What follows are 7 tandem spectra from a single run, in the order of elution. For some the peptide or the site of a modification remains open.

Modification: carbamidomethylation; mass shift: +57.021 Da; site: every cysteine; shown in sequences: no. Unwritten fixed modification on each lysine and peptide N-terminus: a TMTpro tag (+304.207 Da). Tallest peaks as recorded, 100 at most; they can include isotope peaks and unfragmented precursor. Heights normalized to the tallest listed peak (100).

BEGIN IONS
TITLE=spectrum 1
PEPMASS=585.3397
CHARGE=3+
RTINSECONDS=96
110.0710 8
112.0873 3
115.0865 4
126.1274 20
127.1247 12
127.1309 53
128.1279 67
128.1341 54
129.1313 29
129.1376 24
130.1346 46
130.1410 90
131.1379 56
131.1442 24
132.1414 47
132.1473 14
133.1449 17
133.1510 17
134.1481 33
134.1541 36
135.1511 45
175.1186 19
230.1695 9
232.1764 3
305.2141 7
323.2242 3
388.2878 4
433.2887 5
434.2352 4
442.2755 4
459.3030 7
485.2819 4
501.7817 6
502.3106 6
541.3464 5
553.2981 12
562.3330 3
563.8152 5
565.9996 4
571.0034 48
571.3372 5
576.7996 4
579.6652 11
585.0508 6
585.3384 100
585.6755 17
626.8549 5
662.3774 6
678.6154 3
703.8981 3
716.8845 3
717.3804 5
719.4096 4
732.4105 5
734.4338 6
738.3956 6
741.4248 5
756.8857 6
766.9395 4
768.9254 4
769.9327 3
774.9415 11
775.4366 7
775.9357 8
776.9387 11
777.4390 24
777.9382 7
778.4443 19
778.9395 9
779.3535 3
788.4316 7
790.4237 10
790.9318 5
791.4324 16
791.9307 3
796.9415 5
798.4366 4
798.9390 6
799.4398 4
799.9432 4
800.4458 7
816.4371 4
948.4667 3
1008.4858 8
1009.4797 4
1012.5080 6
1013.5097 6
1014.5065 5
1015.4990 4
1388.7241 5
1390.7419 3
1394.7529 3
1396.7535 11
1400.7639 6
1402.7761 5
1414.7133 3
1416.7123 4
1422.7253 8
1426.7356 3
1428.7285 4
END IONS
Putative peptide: no reliable match

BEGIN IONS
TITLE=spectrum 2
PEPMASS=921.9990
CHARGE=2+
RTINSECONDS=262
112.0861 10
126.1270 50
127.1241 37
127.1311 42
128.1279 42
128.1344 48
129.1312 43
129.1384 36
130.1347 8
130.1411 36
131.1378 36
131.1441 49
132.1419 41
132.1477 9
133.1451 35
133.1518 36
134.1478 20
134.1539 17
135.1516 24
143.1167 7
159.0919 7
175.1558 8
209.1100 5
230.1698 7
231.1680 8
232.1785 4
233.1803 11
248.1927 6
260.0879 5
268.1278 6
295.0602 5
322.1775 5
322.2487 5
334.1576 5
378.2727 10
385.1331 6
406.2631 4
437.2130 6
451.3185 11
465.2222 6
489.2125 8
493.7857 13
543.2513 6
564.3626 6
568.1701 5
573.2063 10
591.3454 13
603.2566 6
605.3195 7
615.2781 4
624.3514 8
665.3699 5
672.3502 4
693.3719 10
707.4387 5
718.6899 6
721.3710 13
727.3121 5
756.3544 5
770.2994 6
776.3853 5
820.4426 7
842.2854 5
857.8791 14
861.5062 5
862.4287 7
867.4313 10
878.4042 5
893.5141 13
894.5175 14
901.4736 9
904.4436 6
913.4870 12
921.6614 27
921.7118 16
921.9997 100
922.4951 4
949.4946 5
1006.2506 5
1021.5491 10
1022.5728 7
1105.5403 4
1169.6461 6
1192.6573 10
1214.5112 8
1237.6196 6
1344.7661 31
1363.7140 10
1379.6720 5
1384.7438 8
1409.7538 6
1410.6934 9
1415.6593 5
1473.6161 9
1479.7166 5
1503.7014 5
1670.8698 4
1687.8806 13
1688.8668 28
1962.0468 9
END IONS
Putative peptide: no confident match

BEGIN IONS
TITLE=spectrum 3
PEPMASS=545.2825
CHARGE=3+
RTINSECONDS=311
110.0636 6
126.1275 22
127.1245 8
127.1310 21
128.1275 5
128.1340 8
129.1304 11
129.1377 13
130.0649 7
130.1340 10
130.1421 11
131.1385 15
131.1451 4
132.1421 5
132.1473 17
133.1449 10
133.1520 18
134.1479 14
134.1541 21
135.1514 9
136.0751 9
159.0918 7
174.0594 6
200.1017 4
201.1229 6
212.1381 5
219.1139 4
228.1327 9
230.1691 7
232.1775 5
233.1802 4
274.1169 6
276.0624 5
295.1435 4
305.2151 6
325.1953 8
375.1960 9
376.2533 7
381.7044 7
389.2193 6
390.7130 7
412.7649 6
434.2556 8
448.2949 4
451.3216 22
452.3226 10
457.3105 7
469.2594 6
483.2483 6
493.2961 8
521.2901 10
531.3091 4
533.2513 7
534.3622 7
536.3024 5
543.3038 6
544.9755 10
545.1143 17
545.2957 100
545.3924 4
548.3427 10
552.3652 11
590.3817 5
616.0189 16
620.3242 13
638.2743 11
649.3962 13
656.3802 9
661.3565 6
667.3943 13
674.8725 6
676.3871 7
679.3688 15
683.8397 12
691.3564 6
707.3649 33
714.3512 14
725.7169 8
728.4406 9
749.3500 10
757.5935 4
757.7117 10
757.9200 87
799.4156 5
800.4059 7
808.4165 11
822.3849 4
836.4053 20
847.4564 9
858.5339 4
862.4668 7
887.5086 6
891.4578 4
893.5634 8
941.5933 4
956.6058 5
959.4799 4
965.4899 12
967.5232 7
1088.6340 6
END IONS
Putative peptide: ESWEMDTK
Confidence in the match: highly likely
Alternative assignments: n/a
What each peak is:
m/z 451.3216: y1 +K
m/z 552.3652: y2 +T
m/z 667.3943: y3 +D
m/z 434.2556: b1 +E
m/z 521.2901: b2 +S
m/z 707.3649: b3 +W
m/z 836.4053: b4 +E
m/z 534.3622: y2-H2O
m/z 325.1953: y3-H2O 2+
m/z 390.7130: y4-H2O 2+
m/z 493.2961: a2
m/z 679.3688: a3
m/z 808.4165: a4
m/z 159.0918: immonium W
m/z 305.2151: tag ion
m/z 126.1275: reporter ion
m/z 127.1245: reporter ion
m/z 127.1310: reporter ion
m/z 128.1275: reporter ion
m/z 128.1340: reporter ion
m/z 129.1304: reporter ion
m/z 129.1377: reporter ion
m/z 130.1340: reporter ion
m/z 130.1421: reporter ion
m/z 131.1385: reporter ion
m/z 131.1451: reporter ion
m/z 132.1421: reporter ion
m/z 132.1473: reporter ion
m/z 133.1449: reporter ion
m/z 133.1520: reporter ion
m/z 134.1479: reporter ion
m/z 134.1541: reporter ion
m/z 135.1514: reporter ion
m/z 452.3226: y1 isotope

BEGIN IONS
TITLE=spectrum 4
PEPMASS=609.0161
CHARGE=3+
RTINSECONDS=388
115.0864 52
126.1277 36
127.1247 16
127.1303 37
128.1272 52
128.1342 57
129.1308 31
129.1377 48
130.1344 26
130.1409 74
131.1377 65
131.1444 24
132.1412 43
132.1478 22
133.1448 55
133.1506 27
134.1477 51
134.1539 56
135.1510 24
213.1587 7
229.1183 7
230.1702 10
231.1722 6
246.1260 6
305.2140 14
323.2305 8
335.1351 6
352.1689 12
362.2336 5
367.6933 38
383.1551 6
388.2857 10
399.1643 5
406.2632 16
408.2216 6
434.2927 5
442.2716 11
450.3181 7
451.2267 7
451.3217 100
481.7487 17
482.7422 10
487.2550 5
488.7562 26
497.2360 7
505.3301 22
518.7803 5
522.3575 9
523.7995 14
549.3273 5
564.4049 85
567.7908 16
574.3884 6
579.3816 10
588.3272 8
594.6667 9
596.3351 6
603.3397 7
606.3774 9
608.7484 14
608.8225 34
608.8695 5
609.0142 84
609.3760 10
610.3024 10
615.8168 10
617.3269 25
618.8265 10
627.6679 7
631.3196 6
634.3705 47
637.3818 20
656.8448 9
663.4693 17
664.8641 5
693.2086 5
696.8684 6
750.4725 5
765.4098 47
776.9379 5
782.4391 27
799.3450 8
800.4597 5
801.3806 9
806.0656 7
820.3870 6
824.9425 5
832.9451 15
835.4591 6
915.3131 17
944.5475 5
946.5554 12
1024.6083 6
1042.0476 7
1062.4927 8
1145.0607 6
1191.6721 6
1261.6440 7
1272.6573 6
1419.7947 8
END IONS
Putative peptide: HYEVEILDAK
Confidence in the match: highly likely
Alternative assignments: n/a
What each peak is:
m/z 451.3217: y1 +K
m/z 522.3575: y2 +A
m/z 637.3818: y3 +D
m/z 750.4725: y4 +L
m/z 442.2716: b1 +H
m/z 367.6933: b3 2+ +YE
m/z 481.7487: b5 2+ +VE
m/z 434.2927: y1-NH3
m/z 505.3301: y2-NH3
m/z 408.2216: b4-H2O 2+
m/z 603.3397: parent-NH3 3+
m/z 609.0142: parent 3+
m/z 305.2140: tag ion
m/z 126.1277: reporter ion
m/z 127.1247: reporter ion
m/z 127.1303: reporter ion
m/z 128.1272: reporter ion
m/z 128.1342: reporter ion
m/z 129.1308: reporter ion
m/z 129.1377: reporter ion
m/z 130.1344: reporter ion
m/z 130.1409: reporter ion
m/z 131.1377: reporter ion
m/z 131.1444: reporter ion
m/z 132.1412: reporter ion
m/z 132.1478: reporter ion
m/z 133.1448: reporter ion
m/z 133.1506: reporter ion
m/z 134.1477: reporter ion
m/z 134.1539: reporter ion
m/z 135.1510: reporter ion

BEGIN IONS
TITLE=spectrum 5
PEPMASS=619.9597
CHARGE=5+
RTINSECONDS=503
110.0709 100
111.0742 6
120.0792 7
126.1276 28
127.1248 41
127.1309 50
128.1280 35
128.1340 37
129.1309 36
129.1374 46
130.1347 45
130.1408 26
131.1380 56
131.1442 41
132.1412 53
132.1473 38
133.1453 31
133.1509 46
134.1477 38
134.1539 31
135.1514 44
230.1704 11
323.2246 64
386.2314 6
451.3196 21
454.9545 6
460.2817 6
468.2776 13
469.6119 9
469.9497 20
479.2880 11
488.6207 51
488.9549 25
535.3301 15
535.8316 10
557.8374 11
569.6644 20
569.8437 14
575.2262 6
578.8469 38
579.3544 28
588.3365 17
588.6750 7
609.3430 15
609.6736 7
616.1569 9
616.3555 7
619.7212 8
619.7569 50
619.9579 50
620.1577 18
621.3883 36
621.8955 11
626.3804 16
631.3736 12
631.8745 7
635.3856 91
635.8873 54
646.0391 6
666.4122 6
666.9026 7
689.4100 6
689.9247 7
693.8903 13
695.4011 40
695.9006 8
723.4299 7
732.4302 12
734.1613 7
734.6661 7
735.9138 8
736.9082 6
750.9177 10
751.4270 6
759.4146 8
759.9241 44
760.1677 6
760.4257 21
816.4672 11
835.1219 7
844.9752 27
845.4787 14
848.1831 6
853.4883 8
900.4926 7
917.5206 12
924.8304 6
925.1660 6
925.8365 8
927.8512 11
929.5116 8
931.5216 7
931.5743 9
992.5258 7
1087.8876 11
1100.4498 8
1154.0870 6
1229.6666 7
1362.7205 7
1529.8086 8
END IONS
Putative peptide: none found

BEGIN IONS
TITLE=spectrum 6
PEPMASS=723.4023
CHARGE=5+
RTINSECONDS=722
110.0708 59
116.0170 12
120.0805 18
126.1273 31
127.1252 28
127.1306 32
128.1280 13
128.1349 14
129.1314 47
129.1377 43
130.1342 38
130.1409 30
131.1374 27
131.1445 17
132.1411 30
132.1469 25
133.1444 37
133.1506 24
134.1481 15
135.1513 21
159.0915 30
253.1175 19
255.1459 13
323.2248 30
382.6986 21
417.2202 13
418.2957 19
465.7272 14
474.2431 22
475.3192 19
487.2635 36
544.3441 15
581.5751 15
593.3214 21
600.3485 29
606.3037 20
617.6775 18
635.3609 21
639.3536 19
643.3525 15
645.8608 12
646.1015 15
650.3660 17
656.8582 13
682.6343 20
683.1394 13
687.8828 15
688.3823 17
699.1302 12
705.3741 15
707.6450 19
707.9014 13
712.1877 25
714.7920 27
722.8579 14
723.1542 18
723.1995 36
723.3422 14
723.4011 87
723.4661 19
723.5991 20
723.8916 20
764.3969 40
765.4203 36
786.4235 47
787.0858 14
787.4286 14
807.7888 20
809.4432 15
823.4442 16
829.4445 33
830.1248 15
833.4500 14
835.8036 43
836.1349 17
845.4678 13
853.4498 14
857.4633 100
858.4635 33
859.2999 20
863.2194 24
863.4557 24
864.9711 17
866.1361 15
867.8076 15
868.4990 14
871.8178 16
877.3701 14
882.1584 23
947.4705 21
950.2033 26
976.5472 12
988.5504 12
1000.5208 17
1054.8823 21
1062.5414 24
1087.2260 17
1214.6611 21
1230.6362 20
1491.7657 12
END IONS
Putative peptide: no peptide assigned

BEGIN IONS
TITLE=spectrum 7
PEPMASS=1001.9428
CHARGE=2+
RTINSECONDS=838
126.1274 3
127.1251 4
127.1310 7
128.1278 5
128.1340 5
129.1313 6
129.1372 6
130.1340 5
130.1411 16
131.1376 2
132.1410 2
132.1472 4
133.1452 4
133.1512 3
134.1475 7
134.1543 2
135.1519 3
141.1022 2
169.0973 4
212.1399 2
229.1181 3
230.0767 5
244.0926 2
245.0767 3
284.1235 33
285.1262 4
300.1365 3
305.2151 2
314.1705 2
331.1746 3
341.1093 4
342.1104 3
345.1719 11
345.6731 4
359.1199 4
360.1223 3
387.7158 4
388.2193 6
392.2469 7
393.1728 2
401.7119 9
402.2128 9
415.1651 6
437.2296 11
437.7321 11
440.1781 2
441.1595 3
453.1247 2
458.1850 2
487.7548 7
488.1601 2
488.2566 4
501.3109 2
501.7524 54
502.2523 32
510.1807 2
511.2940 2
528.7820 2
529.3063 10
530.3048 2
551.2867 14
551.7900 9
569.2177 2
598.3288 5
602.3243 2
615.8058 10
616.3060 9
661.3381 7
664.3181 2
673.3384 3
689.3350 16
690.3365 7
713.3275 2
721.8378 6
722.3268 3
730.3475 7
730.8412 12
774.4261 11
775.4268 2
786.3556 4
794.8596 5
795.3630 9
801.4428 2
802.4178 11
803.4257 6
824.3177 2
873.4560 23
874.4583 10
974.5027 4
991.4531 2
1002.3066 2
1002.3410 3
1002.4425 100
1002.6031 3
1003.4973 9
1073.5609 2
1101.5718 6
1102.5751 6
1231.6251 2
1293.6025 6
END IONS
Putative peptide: no peptide assigned

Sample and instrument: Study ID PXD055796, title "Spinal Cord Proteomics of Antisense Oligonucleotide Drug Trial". The sample was sourced from Homo sapiens. Sample conditions: run type: fraction series; material: spinal cord tissue; extract: high-pH reversed-phase peptide fraction; fraction: 60. The peptides result from digestion with trypsin. Spectra were recorded on Orbitrap Astral using HCD fragmentation.